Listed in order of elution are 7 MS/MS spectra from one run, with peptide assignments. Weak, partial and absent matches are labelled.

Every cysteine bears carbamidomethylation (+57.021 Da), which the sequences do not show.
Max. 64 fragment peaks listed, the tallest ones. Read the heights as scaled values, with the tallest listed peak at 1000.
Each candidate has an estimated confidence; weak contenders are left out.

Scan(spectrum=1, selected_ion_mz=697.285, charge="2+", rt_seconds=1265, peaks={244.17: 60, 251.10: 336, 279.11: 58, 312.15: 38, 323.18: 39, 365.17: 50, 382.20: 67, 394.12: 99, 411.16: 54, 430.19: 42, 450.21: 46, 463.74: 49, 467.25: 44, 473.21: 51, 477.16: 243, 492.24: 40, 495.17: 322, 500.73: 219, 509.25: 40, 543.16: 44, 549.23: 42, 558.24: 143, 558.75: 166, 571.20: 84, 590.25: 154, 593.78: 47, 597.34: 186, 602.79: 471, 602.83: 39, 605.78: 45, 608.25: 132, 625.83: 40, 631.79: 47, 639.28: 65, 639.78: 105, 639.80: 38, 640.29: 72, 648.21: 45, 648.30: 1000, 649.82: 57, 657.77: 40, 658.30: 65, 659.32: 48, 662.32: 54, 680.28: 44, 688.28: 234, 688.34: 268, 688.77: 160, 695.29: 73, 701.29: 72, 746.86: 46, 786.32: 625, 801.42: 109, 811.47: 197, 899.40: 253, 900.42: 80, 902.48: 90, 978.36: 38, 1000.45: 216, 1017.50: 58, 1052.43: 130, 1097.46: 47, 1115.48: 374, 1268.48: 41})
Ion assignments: y2 244.17, y3 411.16, y4 571.20, y6 786.32, y7 899.40, y7 2+ 450.21, y8 1000.45, y8 2+ 500.73, y9 1115.48, y9 2+ 558.24, y10 2+ 639.78, b3 394.12, b4 495.17, b5 608.25, b6 695.29, y6-H3PO4 688.34, y7-H3PO4 801.42, y8-H3PO4 902.48, y9-H3PO4 1017.50, y9-H2O 1097.46, y9-H3PO4 2+ 509.25, y9-H2O 2+ 549.23, b4-H2O 477.16, b5-H2O 590.25, b9-H3PO4 1052.43, a2 251.10, prec-H3PO4 2+ 648.30, prec-H2O 2+ 688.28, prec-NH3 2+ 688.77, y9 2+ iso1 558.75
Top hit: DYDTLSKCS[Phospho]PK
Conf.: very high, 99%
Next best: nothing close
Protein match: BAR/IMD domain-containing adapter protein 2-like 1 (BAIAP2L1, Q9UHR4) | Species: Homo sapiens | Precursor neutral mass: 1392.555 Da | Stretches of unproven order: P10-K11

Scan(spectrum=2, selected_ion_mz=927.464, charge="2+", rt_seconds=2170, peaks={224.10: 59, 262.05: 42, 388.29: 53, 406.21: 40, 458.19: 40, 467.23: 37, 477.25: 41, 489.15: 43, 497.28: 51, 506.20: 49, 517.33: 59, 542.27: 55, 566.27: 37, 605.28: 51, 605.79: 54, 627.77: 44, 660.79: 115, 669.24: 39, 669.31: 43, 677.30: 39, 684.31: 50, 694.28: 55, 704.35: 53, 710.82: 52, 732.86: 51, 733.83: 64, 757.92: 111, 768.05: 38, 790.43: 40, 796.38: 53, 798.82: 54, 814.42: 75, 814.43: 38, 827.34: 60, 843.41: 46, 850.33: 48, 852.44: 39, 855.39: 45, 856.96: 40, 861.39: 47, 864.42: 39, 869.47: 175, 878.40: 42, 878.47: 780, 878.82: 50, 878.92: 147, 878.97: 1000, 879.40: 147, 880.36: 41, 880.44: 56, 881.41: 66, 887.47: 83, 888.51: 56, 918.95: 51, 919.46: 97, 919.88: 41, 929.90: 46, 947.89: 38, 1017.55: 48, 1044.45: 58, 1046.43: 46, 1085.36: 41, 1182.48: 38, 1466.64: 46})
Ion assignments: y3 388.29, y4 517.33, y7 888.51, y8 1017.55, y12 2+ 757.92, b5 566.27, b11 2+ 669.31, b12 1466.64, b12 2+ 733.83, b6-H2O 704.35, b11-NH3 2+ 660.79, prec-H3PO4 2+ 878.47, prec-NH3 2+ 918.95, prec-H3PO4 2+ iso1 878.97
Top hit: AS[Phospho]TLLRDEELEEIKK
Conf.: low, 55%
Next best: AST[Phospho]LLRDEELEEIKK (very low, 35%)
The doubt is over which residue is modified.
Protein match: Calcineurin B homologous protein 1 (CHP1, Q99653) | Species: Homo sapiens | Precursor neutral mass: 1852.913 Da

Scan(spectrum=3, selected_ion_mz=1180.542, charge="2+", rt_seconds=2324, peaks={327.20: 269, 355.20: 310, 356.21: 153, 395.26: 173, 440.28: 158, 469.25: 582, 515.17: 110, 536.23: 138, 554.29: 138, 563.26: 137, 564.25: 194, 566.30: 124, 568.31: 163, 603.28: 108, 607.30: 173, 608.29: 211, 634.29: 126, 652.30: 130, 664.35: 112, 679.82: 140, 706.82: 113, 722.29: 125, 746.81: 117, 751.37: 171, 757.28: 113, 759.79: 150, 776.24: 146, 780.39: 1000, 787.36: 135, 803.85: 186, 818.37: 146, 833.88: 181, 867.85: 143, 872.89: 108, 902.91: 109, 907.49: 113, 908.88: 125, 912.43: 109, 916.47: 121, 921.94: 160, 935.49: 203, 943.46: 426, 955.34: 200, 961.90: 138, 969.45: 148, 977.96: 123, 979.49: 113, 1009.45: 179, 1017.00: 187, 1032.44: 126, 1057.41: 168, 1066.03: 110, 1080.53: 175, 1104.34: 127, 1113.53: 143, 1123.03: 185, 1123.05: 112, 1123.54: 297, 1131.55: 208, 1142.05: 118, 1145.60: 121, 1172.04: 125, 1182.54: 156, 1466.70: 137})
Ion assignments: y3 355.20, y4 469.25, y5 568.31, y7 780.39, y8 943.46, y15 2+ 867.85, y19 2+ 1123.54, b3 327.20, b4 440.28, b8-H2O 916.47, prec-H3PO4 2+ 1131.55, prec-NH3 2+ 1172.04, int PDVNHA 634.29
Top hit: NVIIWGNHSS[Phospho]TQYPDVNHAK
Conf.: low, 45%
Next best: NVIIWGNHS[Phospho]STQYPDVNHAK (very low, 35%); NVIIWGNHSST[Phospho]QYPDVNHAK (very low, 5%)
The doubt is over which residue is modified.
Protein match: Malate dehydrogenase, cytoplasmic (MDH1, P40925) | Species: Homo sapiens | Precursor neutral mass: 2359.069 Da

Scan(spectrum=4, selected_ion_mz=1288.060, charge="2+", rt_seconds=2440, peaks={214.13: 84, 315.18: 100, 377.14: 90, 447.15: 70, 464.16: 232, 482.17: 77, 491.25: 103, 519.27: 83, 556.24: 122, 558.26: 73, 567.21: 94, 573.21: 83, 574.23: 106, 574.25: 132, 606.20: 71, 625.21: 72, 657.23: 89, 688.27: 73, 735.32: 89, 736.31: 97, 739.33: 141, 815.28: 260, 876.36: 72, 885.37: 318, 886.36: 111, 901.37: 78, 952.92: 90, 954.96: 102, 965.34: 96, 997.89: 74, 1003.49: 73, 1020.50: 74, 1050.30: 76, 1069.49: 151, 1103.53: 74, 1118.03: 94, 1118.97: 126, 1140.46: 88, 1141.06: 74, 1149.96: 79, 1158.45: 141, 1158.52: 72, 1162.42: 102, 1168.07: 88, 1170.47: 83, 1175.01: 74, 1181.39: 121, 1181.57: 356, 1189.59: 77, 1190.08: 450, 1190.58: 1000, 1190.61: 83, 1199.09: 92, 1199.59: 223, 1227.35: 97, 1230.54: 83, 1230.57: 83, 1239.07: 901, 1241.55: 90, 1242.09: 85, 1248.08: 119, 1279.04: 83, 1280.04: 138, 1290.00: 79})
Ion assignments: b2 214.13, b3 315.18, b4 482.17, b6 735.32, b21 2+ 1158.45, b4-H2O 464.16, b21-NH3 2+ 1149.96, prec-H3PO4 2+ 1239.07, prec-H2O 2+ 1279.04
Top hit: RGTS[Phospho]PRPPEGGLGYS[Phospho]QLGDDDLK
Conf.: low, 45%
Next best: RGTS[Phospho]PRPPEGGLGY[Phospho]SQLGDDDLK (very low, 10%)
The doubt is over which residue is modified.
Precursor neutral mass: 2574.105 Da

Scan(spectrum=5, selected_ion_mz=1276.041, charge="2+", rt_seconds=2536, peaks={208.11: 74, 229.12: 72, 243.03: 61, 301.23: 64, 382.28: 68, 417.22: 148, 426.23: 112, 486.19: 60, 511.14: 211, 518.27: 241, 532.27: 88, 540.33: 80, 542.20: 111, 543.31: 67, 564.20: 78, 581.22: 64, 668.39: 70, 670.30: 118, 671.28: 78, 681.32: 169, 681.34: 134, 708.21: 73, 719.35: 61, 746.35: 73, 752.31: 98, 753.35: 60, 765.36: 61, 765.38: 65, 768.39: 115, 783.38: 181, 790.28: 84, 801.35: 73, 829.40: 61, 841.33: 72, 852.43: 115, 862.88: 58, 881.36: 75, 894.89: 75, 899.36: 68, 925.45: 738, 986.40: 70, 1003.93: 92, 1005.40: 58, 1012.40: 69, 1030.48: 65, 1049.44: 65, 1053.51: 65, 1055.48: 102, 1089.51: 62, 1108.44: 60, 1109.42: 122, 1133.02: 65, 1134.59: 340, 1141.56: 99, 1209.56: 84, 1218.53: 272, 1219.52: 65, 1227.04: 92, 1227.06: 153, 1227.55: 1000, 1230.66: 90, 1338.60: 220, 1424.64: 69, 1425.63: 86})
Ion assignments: y4 417.22, y5 518.27, y6 681.34, y8 925.45, y13 1424.64, y21 2+ 1219.52, b6 752.31, b7 881.36, b8 1012.40, b7-H3PO4 783.38, b9-H2O 1109.42, prec-H3PO4 2+ 1227.04, int S[Phospho]VED 511.14
Top hit: LKS[Phospho]VEDEMDSPGEEPFYTGQGR
Conf.: high, 90%
Next best: nothing close
Protein match: Nuclear factor 1 A-type (NFIA, Q12857) | Species: Homo sapiens | Precursor neutral mass: 2550.067 Da | Stretches of unproven order: K2-D6, S10-E14, P15-F16, G19-R22

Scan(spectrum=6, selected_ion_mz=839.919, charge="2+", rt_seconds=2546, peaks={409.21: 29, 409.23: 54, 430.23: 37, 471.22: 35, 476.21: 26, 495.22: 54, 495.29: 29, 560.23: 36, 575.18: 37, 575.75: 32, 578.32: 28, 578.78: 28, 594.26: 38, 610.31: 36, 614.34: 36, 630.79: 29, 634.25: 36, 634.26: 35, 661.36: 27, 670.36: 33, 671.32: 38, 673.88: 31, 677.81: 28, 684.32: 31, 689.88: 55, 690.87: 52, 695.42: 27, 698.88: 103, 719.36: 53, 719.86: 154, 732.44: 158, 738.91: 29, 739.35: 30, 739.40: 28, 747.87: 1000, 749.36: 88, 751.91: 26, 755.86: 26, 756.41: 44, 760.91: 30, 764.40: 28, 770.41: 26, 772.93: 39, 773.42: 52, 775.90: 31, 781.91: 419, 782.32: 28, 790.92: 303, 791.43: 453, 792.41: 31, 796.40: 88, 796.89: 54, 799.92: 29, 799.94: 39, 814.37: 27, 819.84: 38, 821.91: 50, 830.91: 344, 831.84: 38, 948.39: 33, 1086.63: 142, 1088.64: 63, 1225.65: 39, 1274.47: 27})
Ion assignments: y3 409.21, y6 732.44, y8 2+ 495.29, y9 1086.63, y12 2+ 719.36, y13 2+ 747.87, y14 2+ 796.40, y10-H3PO4 2+ 578.32, y12-H3PO4 2+ 670.36, y13-H3PO4 2+ 698.88, y13-NH3 2+ 739.35, b6-H3PO4 495.22, b6-H2O 575.18, prec-H3PO4 2+ 790.92, prec-H2O 2+ 830.91, prec-H3PO4 2+ iso1 791.43
Top hit: SPGPSS[Phospho]PKEPLLFSR
Conf.: high, 95%
Next best: nothing close
Protein match: LIM domain kinase 2 (LIMK2, P53671) | Species: Homo sapiens | Precursor neutral mass: 1677.823 Da | Stretches of unproven order: P4-S6, K8-E9, P10-L12, F13-R15

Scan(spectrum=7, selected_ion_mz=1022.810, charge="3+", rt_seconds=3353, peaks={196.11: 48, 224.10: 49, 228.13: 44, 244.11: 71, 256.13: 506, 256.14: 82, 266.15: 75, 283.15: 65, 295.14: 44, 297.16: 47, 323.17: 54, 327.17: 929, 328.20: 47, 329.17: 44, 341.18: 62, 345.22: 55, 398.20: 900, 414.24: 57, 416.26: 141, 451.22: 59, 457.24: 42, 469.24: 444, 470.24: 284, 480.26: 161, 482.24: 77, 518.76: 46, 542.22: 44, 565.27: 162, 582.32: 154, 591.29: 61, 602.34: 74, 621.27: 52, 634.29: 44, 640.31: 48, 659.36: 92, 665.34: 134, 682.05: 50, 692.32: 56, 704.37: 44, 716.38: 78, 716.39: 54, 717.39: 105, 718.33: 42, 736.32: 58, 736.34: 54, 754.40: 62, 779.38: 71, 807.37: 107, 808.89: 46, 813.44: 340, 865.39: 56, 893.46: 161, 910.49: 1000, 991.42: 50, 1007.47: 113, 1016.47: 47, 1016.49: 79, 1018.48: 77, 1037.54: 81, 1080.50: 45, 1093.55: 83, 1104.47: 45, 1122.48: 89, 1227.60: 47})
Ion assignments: y3 345.22, y4 416.26, y5 602.34, y6 659.36, y7 716.38, y8 813.44, y9 910.49, b3 256.13, b4 327.17, b5 398.20, b6 469.24, b7 582.32, y3-NH3 328.20, y9-NH3 893.46, y11-H3PO4 2+ 518.76, y12-H3PO4 1093.55, y26-H3PO4 2+ 1007.47, int GW 244.11, int PPA 266.15, int PPAG 323.17
Top hit: [Acetyl]-AAAAAALSGAGTPPAGGGAGGGGAGGGGS[Phospho]PPGGWAVAR
Conf.: moderate, 75%
Next best: [Acetyl]-AAAAAALSGAGT[Phospho]PPAGGGAGGGGAGGGGSPPGGWAVAR (very low, 10%)
The doubt is over which residue is modified.
Protein match: Forkhead box protein K2 (FOXK2, Q01167) | Species: Homo sapiens | Precursor neutral mass: 3065.408 Da

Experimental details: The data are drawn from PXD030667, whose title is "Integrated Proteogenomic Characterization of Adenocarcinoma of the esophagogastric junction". Sample organism: Homo sapiens. Peptides were produced with trypsin as the protease. Instrument: autoflex.